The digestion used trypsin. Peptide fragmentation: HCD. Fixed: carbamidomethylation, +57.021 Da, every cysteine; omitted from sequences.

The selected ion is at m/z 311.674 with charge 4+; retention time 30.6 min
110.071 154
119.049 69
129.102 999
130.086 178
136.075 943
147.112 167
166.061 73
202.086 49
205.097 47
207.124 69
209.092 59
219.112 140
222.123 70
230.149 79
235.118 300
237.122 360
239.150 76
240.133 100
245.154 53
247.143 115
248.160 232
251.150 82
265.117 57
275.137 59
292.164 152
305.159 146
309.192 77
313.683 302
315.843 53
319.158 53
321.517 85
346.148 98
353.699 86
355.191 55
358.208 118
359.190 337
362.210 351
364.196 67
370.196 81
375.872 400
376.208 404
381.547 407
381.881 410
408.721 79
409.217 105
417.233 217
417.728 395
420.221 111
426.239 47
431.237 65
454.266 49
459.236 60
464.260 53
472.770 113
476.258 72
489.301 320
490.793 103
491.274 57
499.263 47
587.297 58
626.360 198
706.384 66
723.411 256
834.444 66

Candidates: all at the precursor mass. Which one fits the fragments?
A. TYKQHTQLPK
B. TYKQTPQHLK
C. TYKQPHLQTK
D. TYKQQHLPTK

Select C (TYKQPHLQTK).

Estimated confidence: near certain, 99%
Fragment assignments: 110.071 imm(H) | 129.102 y_1-H2O | 130.086 y_1-NH3 | 136.075 imm(Y) | 147.112 y_1 | 207.124 int(PH-CO) | 230.149 y_2-H2O | 235.118 int(PH) | 237.122 a_2 | 245.154 y_4^2 | 248.160 y_2 | 251.150 int(HL) | 265.117 b_2 | 292.164 int(YK) | 313.683 y_5^2 | 353.699 y_6-NH3^2 | 358.208 y_3-H2O | 359.190 y_3-NH3 | 362.210 y_6^2 | 381.547 y_9^3 | 381.881 y_9^3 M+1 | 417.233 y_7-H2O^2 | 417.728 y_7-NH3^2 | 420.221 int(YKQ) | 426.239 y_7^2 | 476.258 int(QPHL) | 489.301 y_4 | 491.274 int(KQPH) | 626.360 y_5 | 706.384 y_6-NH3 | 723.411 y_6 | 834.444 y_7-NH3